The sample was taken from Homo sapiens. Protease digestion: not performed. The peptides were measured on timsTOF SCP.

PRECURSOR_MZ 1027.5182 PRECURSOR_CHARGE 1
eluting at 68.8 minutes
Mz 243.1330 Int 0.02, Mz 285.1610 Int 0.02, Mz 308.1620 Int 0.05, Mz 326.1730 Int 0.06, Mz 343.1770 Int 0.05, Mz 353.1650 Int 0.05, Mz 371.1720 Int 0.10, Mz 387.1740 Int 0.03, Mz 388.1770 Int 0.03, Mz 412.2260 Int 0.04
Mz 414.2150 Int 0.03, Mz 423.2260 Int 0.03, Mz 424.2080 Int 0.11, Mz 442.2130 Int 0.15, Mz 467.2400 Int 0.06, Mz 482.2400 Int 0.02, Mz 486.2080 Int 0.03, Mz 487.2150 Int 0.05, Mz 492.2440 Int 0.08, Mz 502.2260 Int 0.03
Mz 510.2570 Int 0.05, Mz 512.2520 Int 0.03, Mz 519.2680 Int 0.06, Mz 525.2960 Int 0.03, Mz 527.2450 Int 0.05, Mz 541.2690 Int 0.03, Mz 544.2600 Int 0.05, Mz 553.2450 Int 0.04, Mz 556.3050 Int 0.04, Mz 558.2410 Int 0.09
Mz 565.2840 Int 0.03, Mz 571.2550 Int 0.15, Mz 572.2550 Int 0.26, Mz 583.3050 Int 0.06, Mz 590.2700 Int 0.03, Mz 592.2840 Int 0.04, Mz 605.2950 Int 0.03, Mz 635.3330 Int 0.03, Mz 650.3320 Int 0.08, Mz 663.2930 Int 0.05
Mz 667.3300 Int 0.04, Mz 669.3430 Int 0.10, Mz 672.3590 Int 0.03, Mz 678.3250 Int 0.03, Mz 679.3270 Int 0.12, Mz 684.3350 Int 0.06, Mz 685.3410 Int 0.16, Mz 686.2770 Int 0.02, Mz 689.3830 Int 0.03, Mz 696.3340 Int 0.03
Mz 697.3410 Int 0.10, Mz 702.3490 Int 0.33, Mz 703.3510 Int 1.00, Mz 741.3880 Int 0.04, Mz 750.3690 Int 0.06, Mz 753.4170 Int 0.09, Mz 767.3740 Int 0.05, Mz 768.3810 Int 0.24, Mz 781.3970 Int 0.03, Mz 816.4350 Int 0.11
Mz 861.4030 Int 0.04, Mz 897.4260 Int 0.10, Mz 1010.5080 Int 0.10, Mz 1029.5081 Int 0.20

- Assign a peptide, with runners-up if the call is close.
  DPLPSWAEL (0.99)

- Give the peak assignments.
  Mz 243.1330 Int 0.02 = y2-H2O, Mz 285.1610 Int 0.02 = unknown, Mz 308.1620 Int 0.05 = unknown, Mz 326.1730 Int 0.06 = b3, Mz 343.1770 Int 0.05 = unknown, Mz 353.1650 Int 0.05 = unknown, Mz 371.1720 Int 0.10 = unknown, Mz 387.1740 Int 0.03 = unknown, Mz 388.1770 Int 0.03 = unknown, Mz 412.2260 Int 0.04 = unknown
Mz 414.2150 Int 0.03 = unknown, Mz 423.2260 Int 0.03 = b4, Mz 424.2080 Int 0.11 = unknown, Mz 442.2130 Int 0.15 = unknown, Mz 467.2400 Int 0.06 = unknown, Mz 482.2400 Int 0.02 = unknown, Mz 486.2080 Int 0.03 = unknown, Mz 487.2150 Int 0.05 = unknown, Mz 492.2440 Int 0.08 = b5-H2O, Mz 502.2260 Int 0.03 = unknown
Mz 510.2570 Int 0.05 = b5, Mz 512.2520 Int 0.03 = unknown, Mz 519.2680 Int 0.06 = unknown, Mz 525.2960 Int 0.03 = unknown, Mz 527.2450 Int 0.05 = unknown, Mz 541.2690 Int 0.03 = unknown, Mz 544.2600 Int 0.05 = unknown, Mz 553.2450 Int 0.04 = unknown, Mz 556.3050 Int 0.04 = unknown, Mz 558.2410 Int 0.09 = unknown
Mz 565.2840 Int 0.03 = unknown, Mz 571.2550 Int 0.15 = unknown, Mz 572.2550 Int 0.26 = unknown, Mz 583.3050 Int 0.06 = unknown, Mz 590.2700 Int 0.03 = unknown, Mz 592.2840 Int 0.04 = unknown, Mz 605.2950 Int 0.03 = y5, Mz 635.3330 Int 0.03 = unknown, Mz 650.3320 Int 0.08 = unknown, Mz 663.2930 Int 0.05 = unknown
Mz 667.3300 Int 0.04 = unknown, Mz 669.3430 Int 0.10 = unknown, Mz 672.3590 Int 0.03 = unknown, Mz 678.3250 Int 0.03 = b6-H2O, Mz 679.3270 Int 0.12 = unknown, Mz 684.3350 Int 0.06 = y6-H2O, Mz 685.3410 Int 0.16 = unknown, Mz 686.2770 Int 0.02 = unknown, Mz 689.3830 Int 0.03 = unknown, Mz 696.3340 Int 0.03 = b6
Mz 697.3410 Int 0.10 = unknown, Mz 702.3490 Int 0.33 = y6, Mz 703.3510 Int 1.00 = unknown, Mz 741.3880 Int 0.04 = unknown, Mz 750.3690 Int 0.06 = unknown, Mz 753.4170 Int 0.09 = unknown, Mz 767.3740 Int 0.05 = b7, Mz 768.3810 Int 0.24 = unknown, Mz 781.3970 Int 0.03 = unknown, Mz 816.4350 Int 0.11 = unknown
Mz 861.4030 Int 0.04 = unknown, Mz 897.4260 Int 0.10 = unknown, Mz 1010.5080 Int 0.10 = unknown, Mz 1029.5081 Int 0.20 = unknown

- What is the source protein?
  Pre-B-cell leukemia transcription factor-interacting protein 1 (PBXIP1, Q96AQ6), residues 569 to 577.

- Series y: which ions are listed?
  y5 and y6.

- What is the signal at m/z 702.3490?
  m/z: 702.3490 | Ion: y6 | Description: the last 6 residues (PSWAEL), charge 1+